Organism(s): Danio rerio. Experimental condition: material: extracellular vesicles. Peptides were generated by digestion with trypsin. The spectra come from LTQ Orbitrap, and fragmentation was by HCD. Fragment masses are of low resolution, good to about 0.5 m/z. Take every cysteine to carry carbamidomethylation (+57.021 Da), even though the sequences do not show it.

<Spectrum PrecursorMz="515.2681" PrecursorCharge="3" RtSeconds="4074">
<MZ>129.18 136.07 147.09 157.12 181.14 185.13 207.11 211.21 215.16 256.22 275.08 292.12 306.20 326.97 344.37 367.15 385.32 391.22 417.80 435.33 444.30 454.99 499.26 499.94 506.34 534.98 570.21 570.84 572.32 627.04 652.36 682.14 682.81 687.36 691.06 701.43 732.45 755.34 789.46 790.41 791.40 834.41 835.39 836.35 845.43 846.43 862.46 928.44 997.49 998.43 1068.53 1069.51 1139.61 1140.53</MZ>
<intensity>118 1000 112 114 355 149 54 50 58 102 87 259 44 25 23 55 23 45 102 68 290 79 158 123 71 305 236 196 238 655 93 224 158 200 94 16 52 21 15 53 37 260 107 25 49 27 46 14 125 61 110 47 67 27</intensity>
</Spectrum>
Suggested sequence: YQLAAYFDKPTAR (almost certain)
Mass error: -0.4 ppm | Cleavages seen: 9 of 12 | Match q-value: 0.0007 | Measured neutral mass: 1542.782 Da
Ion assignments: immonium Y 136.07 | y11++ 627.04 | y9++ 534.98 | y4 444.30 | y7 834.41 | b2 292.12 | y5 572.32 | y10++ 570.21 | y6 687.36 | y8++ 499.26 | y8 997.49 | y1-H2O 157.12 | y9 1068.53 | y7 isotope 835.39 | y7++ 417.80 | y12++ 691.06 | b2-NH3 275.08 | y10 1139.61 | y8 isotope 998.43 | y9 isotope 1069.51 | y10 isotope 1140.53 | y6++ 344.37